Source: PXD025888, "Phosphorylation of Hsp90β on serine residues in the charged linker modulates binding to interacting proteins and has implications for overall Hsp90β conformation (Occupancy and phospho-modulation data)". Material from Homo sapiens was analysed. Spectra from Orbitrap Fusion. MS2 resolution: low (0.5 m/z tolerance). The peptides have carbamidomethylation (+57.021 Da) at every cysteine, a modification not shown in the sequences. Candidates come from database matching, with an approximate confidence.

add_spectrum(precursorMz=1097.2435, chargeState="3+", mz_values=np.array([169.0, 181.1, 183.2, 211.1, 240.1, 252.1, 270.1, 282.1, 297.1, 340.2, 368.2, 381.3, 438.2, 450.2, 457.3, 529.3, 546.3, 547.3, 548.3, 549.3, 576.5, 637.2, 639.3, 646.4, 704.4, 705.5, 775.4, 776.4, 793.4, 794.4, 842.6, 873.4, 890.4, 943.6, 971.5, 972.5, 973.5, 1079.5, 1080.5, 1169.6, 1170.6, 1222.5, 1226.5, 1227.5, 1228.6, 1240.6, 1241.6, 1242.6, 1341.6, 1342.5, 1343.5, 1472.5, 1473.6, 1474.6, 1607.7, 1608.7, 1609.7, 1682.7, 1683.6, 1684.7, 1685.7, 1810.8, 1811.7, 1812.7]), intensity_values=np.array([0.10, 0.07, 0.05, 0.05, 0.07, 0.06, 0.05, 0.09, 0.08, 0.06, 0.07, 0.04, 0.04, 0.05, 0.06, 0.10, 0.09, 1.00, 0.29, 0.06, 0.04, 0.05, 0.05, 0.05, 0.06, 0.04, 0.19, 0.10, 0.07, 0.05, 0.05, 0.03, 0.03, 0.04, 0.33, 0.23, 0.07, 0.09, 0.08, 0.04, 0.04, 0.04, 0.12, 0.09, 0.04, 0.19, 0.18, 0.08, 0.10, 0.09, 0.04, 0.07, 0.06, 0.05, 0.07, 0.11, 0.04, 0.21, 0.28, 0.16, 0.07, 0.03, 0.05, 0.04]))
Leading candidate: K[Label:13C(6)15N(2)]PAAGLSAAPVPTAPAAGAPLMDFGNDFVPPAPR[Label:13C(6)15N(4)] 99%
Calculated mass: 3288.7084 Da | Precursor mass error: +0.1 ppm | Organism: Homo sapiens | Stretches of unproven order: K1-L6, S7-A8, P10-V11, P12-T13, A14-A17, G18-A19, P20-L21, G25-D27, P31-A32, P33-R34
Fragment assignments:
282.1  y2
450.2  y4
529.3  y5-H2O or b6-NH3
546.3  b6
547.3  y5
548.3  y5 M+1
646.4  y6
704.4  b8
775.4  b9
793.4  y7
794.4  y7 M+1
890.4  y8-H2O
943.6  a11
971.5  b11
972.5  b11 M+1
1079.5  y10
1169.6  b13
1170.6  b13 M+1
1226.5  y11
1227.5  y11 M+1
1341.6  y12
1342.5  y12 M+1
1472.5  y13
1473.6  y13 M+1
1607.7  b19
1682.7  y15
1810.8  y17